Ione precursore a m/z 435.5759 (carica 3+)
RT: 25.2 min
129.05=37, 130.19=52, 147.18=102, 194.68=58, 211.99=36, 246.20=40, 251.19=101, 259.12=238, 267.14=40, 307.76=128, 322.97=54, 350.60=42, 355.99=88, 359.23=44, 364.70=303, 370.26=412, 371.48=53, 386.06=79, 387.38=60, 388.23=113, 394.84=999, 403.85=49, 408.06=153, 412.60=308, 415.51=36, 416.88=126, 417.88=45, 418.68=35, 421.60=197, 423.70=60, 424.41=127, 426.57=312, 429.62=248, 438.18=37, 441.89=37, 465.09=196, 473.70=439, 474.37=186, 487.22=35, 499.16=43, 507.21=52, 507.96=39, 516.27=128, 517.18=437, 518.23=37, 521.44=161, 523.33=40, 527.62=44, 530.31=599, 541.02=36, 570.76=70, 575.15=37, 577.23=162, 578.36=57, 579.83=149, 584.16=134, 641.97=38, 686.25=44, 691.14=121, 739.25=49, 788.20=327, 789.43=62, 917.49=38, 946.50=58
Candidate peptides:
* HLHEPNFALVK 0.99
Modified residues: none
Formula: C61H93N17O15
Intensity explained: 60%
Order taken from the database: none
Ion assignments: 147.18 -> y1; 246.20 -> y2; 359.23 -> y3; 577.23 -> y5; 691.14 -> y6; 788.20 -> y7; 394.84 -> y7 2+; 917.49 -> y8; 527.62 -> y9 2+; 584.16 -> y10 2+; 251.19 -> b2; 388.23 -> b3; 517.18 -> b4; 259.12 -> b4 2+; 307.76 -> b5 2+; 364.70 -> b6 2+; 438.18 -> b7 2+; 946.50 -> b8; 473.70 -> b8 2+; 530.31 -> b9 2+; 579.83 -> b10 2+; 129.05 -> y1-H2O; 499.16 -> b4-H2O; 521.44 -> b9-H2O 2+; 355.99 -> b6-H2O 2+ or b6-NH3 2+; 465.09 -> b8-NH3 2+ or b8-H2O 2+; 518.23 -> b4 isotope; 578.36 -> y5 isotope

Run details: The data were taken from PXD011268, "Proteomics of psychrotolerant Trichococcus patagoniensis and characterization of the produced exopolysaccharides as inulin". The sample under study is from Trichococcus patagoniensis. Sample conditions: strain: DSM 18806T; material: cells; treatment: growth at 30 °C; extract: French press lysate, in-gel tryptic digest; fraction: gel slice c. Digested with trypsin. Recorded with CID fragmentation (instrument: LTQ Orbitrap). MS2 resolution: low (0.5 m/z tolerance).